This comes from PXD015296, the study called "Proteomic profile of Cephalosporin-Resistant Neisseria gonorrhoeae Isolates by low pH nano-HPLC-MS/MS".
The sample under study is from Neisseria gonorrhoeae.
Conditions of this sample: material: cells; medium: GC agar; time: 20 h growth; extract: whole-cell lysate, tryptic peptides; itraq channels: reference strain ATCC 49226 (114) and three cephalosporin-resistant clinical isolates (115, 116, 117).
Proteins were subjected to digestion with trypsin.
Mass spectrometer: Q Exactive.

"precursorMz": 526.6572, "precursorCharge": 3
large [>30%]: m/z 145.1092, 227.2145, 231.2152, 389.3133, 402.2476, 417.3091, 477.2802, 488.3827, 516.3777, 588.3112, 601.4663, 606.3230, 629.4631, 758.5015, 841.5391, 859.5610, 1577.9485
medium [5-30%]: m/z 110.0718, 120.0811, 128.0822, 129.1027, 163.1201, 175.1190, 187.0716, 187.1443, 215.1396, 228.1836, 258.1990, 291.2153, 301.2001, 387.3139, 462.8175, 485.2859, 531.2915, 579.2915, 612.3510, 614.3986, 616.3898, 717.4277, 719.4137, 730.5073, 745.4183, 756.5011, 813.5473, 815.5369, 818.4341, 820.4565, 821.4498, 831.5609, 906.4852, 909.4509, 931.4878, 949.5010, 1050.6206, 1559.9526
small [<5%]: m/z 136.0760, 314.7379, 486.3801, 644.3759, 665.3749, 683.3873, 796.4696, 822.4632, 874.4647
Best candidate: [iTRAQ4plex]-K[iTRAQ4plex]VLETIEK[iTRAQ4plex]EG
Probability correct: 90%
Lower-ranked matches: nothing close
Chemical formula: C62[13C]9H124N15[15N]3O21; Calculated monoisotopic mass: 1576.9401 Da; Intensity explained: 68%; Bond coverage: 7 of 9; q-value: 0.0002; Source protein: Na(+)-translocating NADH-quinone reductase subunit A (nqrA, Q5F6Y0); Protein positions: 438-447; Species: Neisseria gonorrhoeae; Order not shown by the fragments: K8-G10
Peak annotations:
477.2802: y3
606.3230: y4
719.4137: y5
820.4565: y6
949.5010: y7
417.3091: b1
516.3777: b2
629.4631: b3
758.5015: b4
859.5610: b5
187.0716: y2-H2O
588.3112: y4-H2O
931.4878: y7-H2O
841.5391: b5-H2O
389.3133: a1
488.3827: a2
601.4663: a3
730.5073: a4
831.5609: a5
1577.9485: precursor
187.1443: internal-TI-CO
215.1396: internal-TI
402.2476: internal-EK[iTRAQ4plex]
531.2915: internal-EK[iTRAQ4plex]E
644.3759: internal-IEK[iTRAQ4plex]E
145.1092: tag ion